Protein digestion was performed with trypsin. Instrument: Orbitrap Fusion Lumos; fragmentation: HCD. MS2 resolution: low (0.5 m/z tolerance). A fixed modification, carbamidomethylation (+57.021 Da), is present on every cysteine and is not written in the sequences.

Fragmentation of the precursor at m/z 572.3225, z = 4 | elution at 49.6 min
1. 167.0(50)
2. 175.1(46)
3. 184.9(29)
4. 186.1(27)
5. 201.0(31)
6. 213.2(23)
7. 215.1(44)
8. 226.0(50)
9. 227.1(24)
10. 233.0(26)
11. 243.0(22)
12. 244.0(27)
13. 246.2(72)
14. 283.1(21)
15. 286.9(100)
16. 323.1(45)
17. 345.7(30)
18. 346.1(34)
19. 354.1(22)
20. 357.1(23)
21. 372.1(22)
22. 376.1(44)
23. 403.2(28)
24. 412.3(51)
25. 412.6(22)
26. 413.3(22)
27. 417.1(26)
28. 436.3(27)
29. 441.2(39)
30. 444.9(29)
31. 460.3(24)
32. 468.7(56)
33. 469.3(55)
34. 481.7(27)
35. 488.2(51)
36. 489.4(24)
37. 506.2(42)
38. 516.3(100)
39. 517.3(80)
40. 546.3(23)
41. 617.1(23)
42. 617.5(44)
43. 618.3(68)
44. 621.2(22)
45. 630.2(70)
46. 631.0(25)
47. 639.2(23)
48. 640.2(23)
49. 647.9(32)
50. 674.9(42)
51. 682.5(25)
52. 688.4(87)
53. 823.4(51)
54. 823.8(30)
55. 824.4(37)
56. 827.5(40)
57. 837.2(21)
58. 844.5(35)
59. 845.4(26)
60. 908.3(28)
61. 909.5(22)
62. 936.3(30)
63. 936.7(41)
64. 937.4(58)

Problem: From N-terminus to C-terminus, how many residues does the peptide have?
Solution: 21 amino acid residues.

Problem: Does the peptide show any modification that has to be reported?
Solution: No, nothing to report.

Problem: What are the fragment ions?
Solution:
m/z 175.1: y1+
m/z 346.1: y3+
m/z 417.1: y4+
m/z 516.3: y5+
m/z 617.5: y6+
m/z 844.5: y8+
m/z 506.2: b4+
m/z 823.4: b7+
m/z 412.3: b7++
m/z 936.7: b8+
m/z 468.7: b8++
m/z 630.2: b11++
m/z 481.7: b13+++
m/z 647.9: b18+++

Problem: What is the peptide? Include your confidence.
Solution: HRLVTTDLPPQLANLTVANGR
Estimated probability: 0.99
Other possibilities: none